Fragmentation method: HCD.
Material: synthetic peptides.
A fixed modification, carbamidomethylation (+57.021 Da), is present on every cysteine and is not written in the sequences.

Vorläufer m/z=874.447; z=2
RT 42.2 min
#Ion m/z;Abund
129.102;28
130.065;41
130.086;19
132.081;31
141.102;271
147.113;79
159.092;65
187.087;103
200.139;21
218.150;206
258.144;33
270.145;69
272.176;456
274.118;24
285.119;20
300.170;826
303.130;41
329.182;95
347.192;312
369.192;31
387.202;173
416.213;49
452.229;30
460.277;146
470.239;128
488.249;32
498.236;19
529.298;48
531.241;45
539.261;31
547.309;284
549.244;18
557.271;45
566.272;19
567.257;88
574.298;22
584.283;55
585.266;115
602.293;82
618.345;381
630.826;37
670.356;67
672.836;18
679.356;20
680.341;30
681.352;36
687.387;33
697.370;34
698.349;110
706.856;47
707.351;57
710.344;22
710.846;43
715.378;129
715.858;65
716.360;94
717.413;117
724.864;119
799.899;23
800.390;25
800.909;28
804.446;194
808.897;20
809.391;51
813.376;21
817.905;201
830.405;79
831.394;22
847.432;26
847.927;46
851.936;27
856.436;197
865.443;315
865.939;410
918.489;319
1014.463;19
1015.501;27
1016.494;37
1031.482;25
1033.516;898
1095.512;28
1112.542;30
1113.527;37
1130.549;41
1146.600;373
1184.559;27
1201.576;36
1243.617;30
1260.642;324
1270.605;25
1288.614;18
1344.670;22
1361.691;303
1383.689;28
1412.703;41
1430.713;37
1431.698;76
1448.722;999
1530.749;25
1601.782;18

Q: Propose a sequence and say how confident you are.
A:
  LWSTNLDNSVASIEAK: 99%

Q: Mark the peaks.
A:
147.11,y1
218.15,y2
347.19,y3
460.28,y4
547.31,y5
618.35,y6
717.41,y7
804.45,y8
918.49,y9
1033.52,y10
1146.60,y11
1260.64,y12
630.83,y12 2+
1361.69,y13
681.35,y13 2+
1448.72,y14
724.86,y14 2+
817.91,y15 2+
300.17,b2
387.20,b3
488.25,b4
602.29,b5
715.38,b6
830.41,b7
1031.48,b9
1130.55,b10
1201.58,b11
1288.61,b12
1530.75,b14
1601.78,b15
129.10,y1-H2O
130.09,y1-NH3
200.14,y2-H2O
329.18,y3-H2O
529.30,y5-H2O
1015.50,y10-H2O
1016.49,y10-NH3
1243.62,y12-NH3
1344.67,y13-NH3
672.84,y13-NH3 2+
1430.71,y14-H2O
1431.70,y14-NH3
715.86,y14-H2O 2+
808.90,y15-H2O 2+
809.39,y15-NH3 2+
369.19,b3-H2O
470.24,b4-H2O
584.28,b5-H2O
585.27,b5-NH3
697.37,b6-H2O
698.35,b6-NH3
813.38,b7-NH3
1112.54,b10-H2O
1113.53,b10-NH3
1184.56,b11-NH3
1270.61,b12-H2O
1383.69,b13-H2O
272.18,a2
574.30,a5
687.39,a6
865.44,precursor-H2O 2+
865.94,precursor-NH3 2+
258.14,internal-SVA
274.12,internal-WS
285.12,internal-STN-H2O
303.13,internal-STN
416.21,internal-STNL
159.09,immonium W
716.36,y14-H2O 2+ isotope